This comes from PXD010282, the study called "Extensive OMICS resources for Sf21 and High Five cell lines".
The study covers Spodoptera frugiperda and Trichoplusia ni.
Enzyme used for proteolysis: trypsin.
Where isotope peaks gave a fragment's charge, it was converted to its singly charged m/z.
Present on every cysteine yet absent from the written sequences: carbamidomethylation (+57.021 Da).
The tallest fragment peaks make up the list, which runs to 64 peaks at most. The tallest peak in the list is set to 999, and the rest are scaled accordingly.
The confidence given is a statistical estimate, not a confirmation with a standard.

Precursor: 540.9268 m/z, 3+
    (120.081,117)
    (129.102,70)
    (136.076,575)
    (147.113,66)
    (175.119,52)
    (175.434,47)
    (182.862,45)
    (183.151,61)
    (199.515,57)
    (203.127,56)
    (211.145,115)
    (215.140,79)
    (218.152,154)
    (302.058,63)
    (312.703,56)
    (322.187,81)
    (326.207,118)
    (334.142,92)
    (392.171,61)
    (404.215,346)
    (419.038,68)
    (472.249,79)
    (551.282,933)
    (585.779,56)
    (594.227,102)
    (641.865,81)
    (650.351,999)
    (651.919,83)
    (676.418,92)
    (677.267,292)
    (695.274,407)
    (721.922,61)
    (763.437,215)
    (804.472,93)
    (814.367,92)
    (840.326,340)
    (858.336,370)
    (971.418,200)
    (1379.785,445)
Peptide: (+43.01)-NPHSDTYIVFGEAK
Confidence in the match: 0.85
Modifications: carbamylation on the N-terminus
Calculated monoisotopic mass: 1619.7580 Da
Error: +0.4 ppm
Share of listed intensity explained: 73%
Backbone bonds with an ion: 9 of 13
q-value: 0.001
Peak identities: 120.081 = imm F; 129.102 = y1-H2O; 136.076 = imm Y; 147.113 = y1; 218.152 = y2; 334.142 = internal FGE; 392.171 = b3; 404.215 = y4; 551.282 = y5; 594.227 = b5; 650.351 = y6; 677.267 = b6-H2O; 695.274 = b6; 763.437 = y7; 840.326 = b7-H2O; 858.336 = b7; 971.418 = b8